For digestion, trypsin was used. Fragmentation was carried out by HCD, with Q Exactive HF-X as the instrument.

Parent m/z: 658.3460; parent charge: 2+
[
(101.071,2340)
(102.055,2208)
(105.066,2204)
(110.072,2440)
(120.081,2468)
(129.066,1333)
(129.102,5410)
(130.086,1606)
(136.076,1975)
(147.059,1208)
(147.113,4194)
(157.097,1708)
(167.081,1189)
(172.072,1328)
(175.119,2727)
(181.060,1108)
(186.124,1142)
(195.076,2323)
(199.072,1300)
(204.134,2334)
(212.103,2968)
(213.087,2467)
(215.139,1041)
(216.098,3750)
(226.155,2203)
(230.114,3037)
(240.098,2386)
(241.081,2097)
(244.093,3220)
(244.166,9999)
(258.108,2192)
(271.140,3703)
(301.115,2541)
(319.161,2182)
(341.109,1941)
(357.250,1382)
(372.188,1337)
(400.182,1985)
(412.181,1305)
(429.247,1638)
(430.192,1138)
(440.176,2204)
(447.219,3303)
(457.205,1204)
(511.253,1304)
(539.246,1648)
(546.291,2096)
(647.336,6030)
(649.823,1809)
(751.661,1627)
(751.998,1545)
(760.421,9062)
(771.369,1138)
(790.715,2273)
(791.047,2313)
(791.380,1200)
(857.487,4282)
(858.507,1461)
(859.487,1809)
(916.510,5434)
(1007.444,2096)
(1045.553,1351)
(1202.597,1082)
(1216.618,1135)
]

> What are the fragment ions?
- y1, 147.113
- y2, 204.134
- y3, 319.161
- y4, 447.219
- y5, 546.291
- y6, 647.336
- y7, 760.421
- y8, 859.487
- y9, 916.510
- y10, 1045.553
- y12, 1216.618
- b2, 157.097
- b3, 271.140
- b4, 400.182
- b5, 457.205
- y1-NH3, 130.086
- y2-H2O, 186.124
- y4-NH3, 430.192
- b5-NH3, 440.176
- b6-NH3, 539.246
- a2, 129.102
- a4, 372.188
- int. GNE, 301.115
- imm. Q, 101.071
- imm. E, 102.055

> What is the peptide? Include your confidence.
VGNEGVITVQDGK
Conf.: 0.99
Other candidates: none found

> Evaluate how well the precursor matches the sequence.
Against the calculated m/z of 658.3462, the error is -0.4 ppm.

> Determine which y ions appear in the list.
y1, y2, y3, y4, y5, y6, y7, y8, y9, y10 and y12.

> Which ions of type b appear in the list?
b2, b3, b4 and b5.